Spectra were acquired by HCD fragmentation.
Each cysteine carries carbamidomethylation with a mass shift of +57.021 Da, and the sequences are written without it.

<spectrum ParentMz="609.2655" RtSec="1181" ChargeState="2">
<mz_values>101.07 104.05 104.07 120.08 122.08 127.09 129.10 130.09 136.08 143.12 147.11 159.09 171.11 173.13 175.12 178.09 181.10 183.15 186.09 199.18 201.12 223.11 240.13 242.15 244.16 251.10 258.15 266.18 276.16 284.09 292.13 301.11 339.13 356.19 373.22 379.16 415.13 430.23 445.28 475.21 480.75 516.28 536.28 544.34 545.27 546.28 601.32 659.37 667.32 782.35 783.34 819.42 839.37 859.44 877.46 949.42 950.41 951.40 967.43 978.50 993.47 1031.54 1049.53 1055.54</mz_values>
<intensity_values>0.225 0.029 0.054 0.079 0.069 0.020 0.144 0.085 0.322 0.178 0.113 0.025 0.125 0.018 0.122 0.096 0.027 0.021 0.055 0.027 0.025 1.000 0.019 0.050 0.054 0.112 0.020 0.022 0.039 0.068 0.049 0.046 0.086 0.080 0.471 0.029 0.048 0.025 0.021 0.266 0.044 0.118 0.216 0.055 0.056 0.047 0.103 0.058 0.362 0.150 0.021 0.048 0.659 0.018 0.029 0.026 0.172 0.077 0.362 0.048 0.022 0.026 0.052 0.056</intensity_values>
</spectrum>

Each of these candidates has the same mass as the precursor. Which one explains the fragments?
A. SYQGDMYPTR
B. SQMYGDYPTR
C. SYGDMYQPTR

A
How many b and y ions does each candidate match? 10 for A, 4 for B and 5 for C.

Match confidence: 99%
Interpreted peaks:
Imm-Q: 101.07
Imm-M: 104.05
Imm-Y: 136.08
y1: 175.12
int(QG): 186.09
a2: 223.11
b2: 251.10
y2: 276.16
int(YQ): 292.13
int(QGD): 301.11
y3-NH3: 356.19
y3: 373.22
b3: 379.16
y8-H2O^2: 475.21
y4: 536.28
y5: 667.32
y6: 782.35
y7: 839.37
y8-H2O: 949.42
y8-NH3: 950.41
y8: 967.43